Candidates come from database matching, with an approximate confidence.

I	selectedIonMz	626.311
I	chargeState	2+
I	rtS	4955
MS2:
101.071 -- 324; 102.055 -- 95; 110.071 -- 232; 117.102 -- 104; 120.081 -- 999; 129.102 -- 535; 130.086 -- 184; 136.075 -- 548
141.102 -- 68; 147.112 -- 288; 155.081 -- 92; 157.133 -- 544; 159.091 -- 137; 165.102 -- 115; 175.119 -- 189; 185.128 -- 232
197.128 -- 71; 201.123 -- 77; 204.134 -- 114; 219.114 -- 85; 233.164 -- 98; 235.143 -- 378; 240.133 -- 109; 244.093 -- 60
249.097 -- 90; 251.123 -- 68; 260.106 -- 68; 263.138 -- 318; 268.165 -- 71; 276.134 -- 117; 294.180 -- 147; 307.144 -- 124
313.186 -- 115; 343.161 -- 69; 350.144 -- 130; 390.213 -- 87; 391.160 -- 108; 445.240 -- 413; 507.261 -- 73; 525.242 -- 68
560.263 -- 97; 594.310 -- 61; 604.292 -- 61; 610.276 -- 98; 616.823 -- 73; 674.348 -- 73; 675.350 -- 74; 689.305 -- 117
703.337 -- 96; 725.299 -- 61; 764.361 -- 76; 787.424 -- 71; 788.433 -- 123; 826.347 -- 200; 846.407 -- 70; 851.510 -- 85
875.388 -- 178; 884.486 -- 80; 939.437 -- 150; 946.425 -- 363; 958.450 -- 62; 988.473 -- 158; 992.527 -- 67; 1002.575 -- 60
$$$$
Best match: ALQITDFC(cam)QR [95%]
Mods: carbamidomethylation on C8
Calculated monoisotopic mass: 1250.6078 Da
Explained intensity: 29%
Source protein: Vacuolar protein sorting 13D (Vps13d, B1ART2)
Location: 3789-3798
Order not fixed by the main ion series: A1-L2, F7-Q9
Ion assignments: imm. F (120.081), a2 (157.133), imm. Q (101.071), b2 (185.128), y6 (826.347), y1 (175.119), y7 (939.437), b3 (313.186), y4 (610.276), y8-H2O^2 (525.242), y5 (725.299)
Likely interfering peptide: VYLWEDPNSK [z=2] - y1 (147.112), b2 (263.138), y4 (445.240), y5 (560.263), y6 (689.305), y7 (875.388), y8 (988.473)

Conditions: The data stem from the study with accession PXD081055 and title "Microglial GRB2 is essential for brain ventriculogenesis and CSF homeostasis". This one is from Mus musculus. Proteins were cut into peptides with trypsin. Spectra were acquired by HCD fragmentation; the instrument was Q Exactive Plus.